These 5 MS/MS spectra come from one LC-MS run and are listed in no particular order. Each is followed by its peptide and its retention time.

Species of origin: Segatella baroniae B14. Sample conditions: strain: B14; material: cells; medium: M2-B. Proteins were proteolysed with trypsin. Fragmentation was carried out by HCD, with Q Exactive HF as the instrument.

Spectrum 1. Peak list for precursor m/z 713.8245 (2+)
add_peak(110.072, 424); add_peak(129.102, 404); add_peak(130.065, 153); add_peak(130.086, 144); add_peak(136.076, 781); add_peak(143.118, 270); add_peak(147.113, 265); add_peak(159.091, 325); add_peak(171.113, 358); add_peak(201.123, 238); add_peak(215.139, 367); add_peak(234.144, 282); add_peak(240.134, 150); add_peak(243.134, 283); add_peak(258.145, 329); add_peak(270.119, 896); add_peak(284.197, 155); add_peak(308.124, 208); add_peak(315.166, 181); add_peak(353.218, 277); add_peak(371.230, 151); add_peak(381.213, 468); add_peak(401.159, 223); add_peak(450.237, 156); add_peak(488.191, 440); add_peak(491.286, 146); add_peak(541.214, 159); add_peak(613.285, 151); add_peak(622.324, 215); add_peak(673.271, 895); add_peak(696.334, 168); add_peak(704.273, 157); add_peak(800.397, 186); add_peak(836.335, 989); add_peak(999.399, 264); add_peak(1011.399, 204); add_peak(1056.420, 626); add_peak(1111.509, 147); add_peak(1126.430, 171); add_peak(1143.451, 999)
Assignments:
- 110.072: H immonium
- 136.076: Y immonium
- 143.118: a2
- 171.113: b2
- 201.123: IS internal
- 240.134: GIS-18 internal
- 258.145: GIS internal
- 270.119: y2
- 284.197: b3
- 308.124: SGY internal
- 315.166: GISG internal
- 353.218: b4-18
- 371.230: b4
- 401.159: y3
- 488.191: y4
- 673.271: y6
- 836.335: y7
- 999.399: y8
- 1056.420: y9
- 1126.430: y10-17
- 1143.451: y10
Possible identities:
- LGISGYYGQSMHN: 99%
RT (min): 54.9

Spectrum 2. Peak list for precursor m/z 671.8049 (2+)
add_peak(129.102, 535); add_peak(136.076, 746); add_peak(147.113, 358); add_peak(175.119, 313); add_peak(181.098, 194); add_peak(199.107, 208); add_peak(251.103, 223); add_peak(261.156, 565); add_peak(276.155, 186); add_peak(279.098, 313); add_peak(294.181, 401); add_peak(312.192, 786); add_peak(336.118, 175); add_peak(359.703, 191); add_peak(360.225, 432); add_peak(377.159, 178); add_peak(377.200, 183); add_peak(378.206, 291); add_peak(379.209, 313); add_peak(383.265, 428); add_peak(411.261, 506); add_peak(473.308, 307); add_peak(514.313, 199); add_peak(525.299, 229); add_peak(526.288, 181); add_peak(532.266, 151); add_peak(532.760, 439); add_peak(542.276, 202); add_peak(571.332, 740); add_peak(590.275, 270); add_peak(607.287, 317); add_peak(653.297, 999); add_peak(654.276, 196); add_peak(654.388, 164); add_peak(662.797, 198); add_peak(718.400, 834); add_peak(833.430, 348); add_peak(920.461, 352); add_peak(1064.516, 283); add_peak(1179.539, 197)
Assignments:
- 136.076: Y immonium
- 175.119: y1
- 251.103: a2
- 279.098: b2
- 336.118: b3
- 359.703: y6^2
- 514.313: y4
- 532.760: y10^2
- 571.332: y5
- 590.275: y11^2
- 662.797: p-18^2
- 718.400: y6
- 833.430: y7
- 920.461: y8
- 1064.516: y10
- 1179.539: y11
Possible identities:
- YDGSSN[Deamidated]FGPNKR: 99%
RT (min): 33.1

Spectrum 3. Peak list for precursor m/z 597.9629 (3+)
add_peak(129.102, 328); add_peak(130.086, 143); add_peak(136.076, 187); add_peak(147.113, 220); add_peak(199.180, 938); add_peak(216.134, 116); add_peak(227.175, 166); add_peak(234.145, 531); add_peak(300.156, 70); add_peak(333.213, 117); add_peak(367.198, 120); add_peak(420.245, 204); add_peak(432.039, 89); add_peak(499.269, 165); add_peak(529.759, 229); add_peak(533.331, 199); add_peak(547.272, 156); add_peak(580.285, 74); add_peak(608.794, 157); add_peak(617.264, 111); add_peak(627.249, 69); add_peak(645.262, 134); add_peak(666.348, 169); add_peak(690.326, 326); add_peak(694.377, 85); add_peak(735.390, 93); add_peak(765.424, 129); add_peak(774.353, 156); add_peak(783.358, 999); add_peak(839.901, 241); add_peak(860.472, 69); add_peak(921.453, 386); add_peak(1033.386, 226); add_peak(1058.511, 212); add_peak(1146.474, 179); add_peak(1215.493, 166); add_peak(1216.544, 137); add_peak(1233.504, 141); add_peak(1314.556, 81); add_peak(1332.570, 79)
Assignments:
- 129.102: y1-18
- 130.086: y1-17
- 136.076: Y immonium
- 147.113: y1
- 199.180: a2
- 216.134: y2-18
- 227.175: b2
- 234.145: y2
- 300.156: IGE internal
- 333.213: y3
- 420.245: y4
- 529.759: y10^2
- 533.331: y5
- 580.285: y11^2
- 608.794: y12^2
- 690.326: y13^2
- 735.390: y7
- 774.353: y15-18^2
- 783.358: y15^2
- 839.901: y16^2
- 921.453: y9
- 1058.511: y10
Possible identities:
- IIGEYGTHGESDISVSK: 99%
RT (min): 46.7

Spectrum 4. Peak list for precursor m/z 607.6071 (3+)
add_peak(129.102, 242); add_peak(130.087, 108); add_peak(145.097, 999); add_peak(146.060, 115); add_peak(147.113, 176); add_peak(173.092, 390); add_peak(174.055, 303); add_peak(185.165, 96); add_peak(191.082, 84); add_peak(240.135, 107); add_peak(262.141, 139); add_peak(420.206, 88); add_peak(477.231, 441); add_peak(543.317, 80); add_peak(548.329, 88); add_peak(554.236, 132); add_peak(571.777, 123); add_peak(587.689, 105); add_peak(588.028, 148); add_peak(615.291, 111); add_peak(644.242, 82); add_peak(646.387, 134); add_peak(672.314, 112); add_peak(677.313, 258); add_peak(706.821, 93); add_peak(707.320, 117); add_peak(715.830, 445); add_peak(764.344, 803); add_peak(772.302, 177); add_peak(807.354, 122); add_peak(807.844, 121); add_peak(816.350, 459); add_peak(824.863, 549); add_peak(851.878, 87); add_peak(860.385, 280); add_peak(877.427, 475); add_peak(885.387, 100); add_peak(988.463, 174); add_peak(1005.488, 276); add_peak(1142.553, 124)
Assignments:
- 129.102: y1-18
- 130.087: y1-17
- 145.097: a2
- 147.113: y1
- 173.092: b2
- 262.141: y2
- 420.206: y4
- 477.231: y5
- 571.777: y11^2
- 615.291: y12^2
- 672.314: y13^2
- 677.313: y7
- 706.821: y14-18^2
- 707.320: y14-17^2
- 715.830: y14^2
- 764.344: y8
- 816.350: y15-17^2
- 824.863: y15^2
- 851.878: y16-17^2
- 860.385: y16^2
- 877.427: y9
- 988.463: y10-17
- 1005.488: y10
- 1142.553: y11
Possible identities:
- TAW[Dioxidation]SNSHQISAEGGTDK: 90%
RT (min): 34.7

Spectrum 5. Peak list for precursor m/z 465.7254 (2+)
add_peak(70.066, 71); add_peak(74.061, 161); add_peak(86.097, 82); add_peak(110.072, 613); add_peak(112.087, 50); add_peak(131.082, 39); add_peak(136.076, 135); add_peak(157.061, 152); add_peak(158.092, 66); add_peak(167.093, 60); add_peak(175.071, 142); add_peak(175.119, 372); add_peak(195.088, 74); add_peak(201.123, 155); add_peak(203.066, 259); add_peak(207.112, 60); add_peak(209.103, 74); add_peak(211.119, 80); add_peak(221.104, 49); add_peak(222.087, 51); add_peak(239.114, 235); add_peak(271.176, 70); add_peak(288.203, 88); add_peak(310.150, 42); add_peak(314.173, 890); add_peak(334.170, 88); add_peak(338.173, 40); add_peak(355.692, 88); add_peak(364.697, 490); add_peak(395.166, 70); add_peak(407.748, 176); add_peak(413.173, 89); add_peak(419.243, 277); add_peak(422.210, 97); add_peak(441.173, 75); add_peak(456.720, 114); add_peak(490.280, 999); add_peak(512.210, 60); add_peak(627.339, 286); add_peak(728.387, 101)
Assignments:
- 74.061: T immonium
- 86.097: L/I immonium
- 110.072: H immonium
- 112.087: R-17 immonium
- 158.092: y1-17
- 175.071: a2
- 175.119: y1
- 203.066: b2
- 209.103: HA internal
- 211.119: TH-28 internal
- 221.104: TH-18 internal
- 239.114: TH internal
- 271.176: y2-17
- 288.203: y2
- 310.150: THA internal
- 314.173: y5^2
- 355.692: y6-18^2
- 364.697: y6^2
- 419.243: y3
- 422.210: y7^2
- 441.173: b4
- 456.720: p-18^2
- 490.280: y4
- 512.210: b5
- 627.339: y5
- 728.387: y6
Possible identities:
- SDTHAMLR: 99%
RT (min): 40.6